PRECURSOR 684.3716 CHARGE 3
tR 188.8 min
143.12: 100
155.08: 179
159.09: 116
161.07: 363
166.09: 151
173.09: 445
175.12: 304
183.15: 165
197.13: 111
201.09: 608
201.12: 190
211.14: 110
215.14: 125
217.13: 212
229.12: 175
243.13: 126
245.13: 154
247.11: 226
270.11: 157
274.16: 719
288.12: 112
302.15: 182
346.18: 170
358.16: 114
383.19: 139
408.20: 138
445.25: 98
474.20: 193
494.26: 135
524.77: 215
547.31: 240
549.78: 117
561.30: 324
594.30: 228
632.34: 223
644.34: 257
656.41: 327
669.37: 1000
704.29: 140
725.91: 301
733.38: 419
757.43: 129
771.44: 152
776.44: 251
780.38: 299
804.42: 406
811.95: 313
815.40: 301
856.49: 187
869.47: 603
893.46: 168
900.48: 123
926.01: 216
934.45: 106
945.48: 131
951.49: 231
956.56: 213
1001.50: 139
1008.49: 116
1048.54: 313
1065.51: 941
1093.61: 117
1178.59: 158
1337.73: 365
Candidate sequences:
#1 AEIDATLPFHQQVLELAR | very high
Calculated mass: 2050.0847 Da | Explained intensity: 34% | Bond coverage: 9 of 17 | Measured neutral mass: 2050.093 Da | Order not fixed by the main ion series: A1-E2, P8-F9, Q11-A17
Ions assigned:
m/z 175.12: y1
m/z 956.56: y8
m/z 1093.61: y9
m/z 547.31: y9++
m/z 1337.73: y11
m/z 669.37: y11++
m/z 725.91: y12++
m/z 776.44: y13++
m/z 811.95: y14++
m/z 869.47: y15++
m/z 926.01: y16++
m/z 201.09: b2
m/z 173.09: a2
m/z 270.11: DAT-H2O internal
m/z 288.12: DAT internal
m/z 358.16: EID internal

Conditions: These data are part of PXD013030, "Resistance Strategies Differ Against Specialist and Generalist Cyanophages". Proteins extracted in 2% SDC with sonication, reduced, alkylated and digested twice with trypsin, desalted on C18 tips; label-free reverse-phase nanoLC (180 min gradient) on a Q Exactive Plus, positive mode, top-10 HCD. The enzyme used for digestion was trypsin. Fragmentation was done with HCD.